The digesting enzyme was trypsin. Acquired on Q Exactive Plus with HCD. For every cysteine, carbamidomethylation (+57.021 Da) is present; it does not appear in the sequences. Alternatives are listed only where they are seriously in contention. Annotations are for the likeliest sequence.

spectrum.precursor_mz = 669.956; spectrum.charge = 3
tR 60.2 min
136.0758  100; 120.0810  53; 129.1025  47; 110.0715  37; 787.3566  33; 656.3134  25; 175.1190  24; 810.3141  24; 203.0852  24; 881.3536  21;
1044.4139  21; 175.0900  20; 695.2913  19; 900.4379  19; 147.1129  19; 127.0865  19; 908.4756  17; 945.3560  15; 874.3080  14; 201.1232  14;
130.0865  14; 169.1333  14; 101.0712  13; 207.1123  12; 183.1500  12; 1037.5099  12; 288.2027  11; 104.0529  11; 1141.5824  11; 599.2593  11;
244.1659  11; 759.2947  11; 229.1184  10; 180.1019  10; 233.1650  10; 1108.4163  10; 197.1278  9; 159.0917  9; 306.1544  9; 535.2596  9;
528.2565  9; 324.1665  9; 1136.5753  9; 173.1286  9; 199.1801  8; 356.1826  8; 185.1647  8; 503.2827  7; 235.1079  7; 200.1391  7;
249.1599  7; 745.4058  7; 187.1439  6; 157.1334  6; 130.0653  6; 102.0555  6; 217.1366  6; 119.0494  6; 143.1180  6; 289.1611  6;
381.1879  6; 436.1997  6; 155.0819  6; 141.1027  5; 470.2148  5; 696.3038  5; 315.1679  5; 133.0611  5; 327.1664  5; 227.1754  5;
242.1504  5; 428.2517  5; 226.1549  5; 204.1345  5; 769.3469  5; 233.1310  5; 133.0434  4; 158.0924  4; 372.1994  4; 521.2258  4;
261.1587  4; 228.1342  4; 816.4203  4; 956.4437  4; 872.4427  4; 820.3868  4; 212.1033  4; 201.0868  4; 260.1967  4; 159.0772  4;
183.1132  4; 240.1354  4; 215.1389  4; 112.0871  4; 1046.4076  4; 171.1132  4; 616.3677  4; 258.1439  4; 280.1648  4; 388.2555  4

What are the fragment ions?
{"imm. Q": 101.0712, "imm. M": 104.0529, "imm. H": 110.0715, "imm. R-NH3": 112.0871, "imm. F": 120.0810, "imm. C(cam)": 133.0434, "imm. Y": 136.0758, "y1-NH3": 158.0924, "y1": 175.1190, "y2": 289.1611, "b3-H2O": 306.1544, "b3": 324.1665, "y3-CH4SO": 372.1994, "b4": 381.1879, "y3": 436.1997, "internal-HGFQ": 470.2148, "b5": 528.2565, "y4-CH4SO": 535.2596, "y4": 599.2593, "b6": 656.3134, "y5-CH4SO": 695.2913, "b12-H2O++": 696.3038, "y5": 759.2947, "b7-H2O": 769.3469, "b7": 787.3566, "y6-CH4SO": 810.3141, "a8": 872.4427, "y6": 874.3080, "y7-CH4SO": 881.3536, "b8": 900.4379, "y7": 945.3560, "y8-CH4SO": 1044.4139, "y8": 1108.4163}

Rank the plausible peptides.
1. SVHGFQMLYADCYM[+15.9949]NR: 99%

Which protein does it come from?
Delta(24)-sterol reductase (DHCR24, Q15392), residues 463 to 478.

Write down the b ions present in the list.
b3, b4, b5, b6, b7 and b8.